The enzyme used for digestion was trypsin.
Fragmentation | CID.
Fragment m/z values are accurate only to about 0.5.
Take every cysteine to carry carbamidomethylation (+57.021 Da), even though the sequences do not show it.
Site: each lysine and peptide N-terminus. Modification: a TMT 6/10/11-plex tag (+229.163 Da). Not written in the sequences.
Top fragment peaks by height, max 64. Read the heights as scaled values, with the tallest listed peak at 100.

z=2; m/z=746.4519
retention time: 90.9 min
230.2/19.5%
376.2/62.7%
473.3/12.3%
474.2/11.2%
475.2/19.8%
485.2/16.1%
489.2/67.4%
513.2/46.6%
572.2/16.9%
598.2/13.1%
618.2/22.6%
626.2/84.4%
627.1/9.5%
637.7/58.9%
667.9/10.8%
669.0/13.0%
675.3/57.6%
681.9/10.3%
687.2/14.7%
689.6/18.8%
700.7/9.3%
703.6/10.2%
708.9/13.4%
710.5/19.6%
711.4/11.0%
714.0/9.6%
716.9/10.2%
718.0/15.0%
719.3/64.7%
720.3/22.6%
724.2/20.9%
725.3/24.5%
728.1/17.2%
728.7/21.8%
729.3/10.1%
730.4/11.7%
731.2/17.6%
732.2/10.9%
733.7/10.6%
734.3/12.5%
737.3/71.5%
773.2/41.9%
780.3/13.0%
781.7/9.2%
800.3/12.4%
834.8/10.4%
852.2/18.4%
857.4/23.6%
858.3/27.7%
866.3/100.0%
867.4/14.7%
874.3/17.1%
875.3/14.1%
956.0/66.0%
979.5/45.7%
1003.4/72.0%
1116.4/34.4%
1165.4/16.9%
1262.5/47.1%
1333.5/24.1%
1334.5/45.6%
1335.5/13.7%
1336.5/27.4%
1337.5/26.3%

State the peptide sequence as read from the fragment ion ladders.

The precursor at m/z 746.4519 with charge 2+ has a neutral mass of 1490.889 Da.

The y series is read from the C-terminus and starts from water plus a proton (19.018):
y1 376.2: +357.2 = K(+229.16)
y2 489.2: +113.0 = L/I
y3 618.2: +129.0 = E
y4 719.3: +101.1 = T
y5 866.3: +147.0 = F
y6 979.5: +113.2 = L/I
y7 1165.4: +185.9 = W
End of the y ladder to MH+: 326.5 = P with the terminal +229.16

b-ion series, N-terminus onward, starting at 1.007 (a proton):
b2 513.2: +512.2 = a gap consistent with P + W, after taking off the terminal +229.16
b3 626.2: +113.0 = L/I
b4 773.2: +147.0 = F
b5 874.3: +101.1 = T
b6 1003.4: +129.1 = E
b7 1116.4: +113.0 = L/I
From the last b ion up to MH+ less water: 357.5 = K(+229.16)

matched_peptide = PWLFTEIK; calculated_mass = 1490.890 Da. The steps do not tell L from I, so the letters chosen there are not shown by the ladders.

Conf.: confident
Explained peaks: 376.2 (y1), 485.2 (a2), 489.2 (y2), 513.2 (b2), 598.2 (a3), 618.2 (y3), 626.2 (b3), 627.1 (b3 13C), 719.3 (y4), 720.3 (y4 13C), 737.3 (parent-H2O^2), 773.2 (b4), 866.3 (y5), 867.4 (y5 13C), 874.3 (b5), 979.5 (y6), 1003.4 (b6), 1116.4 (b7), 1165.4 (y7)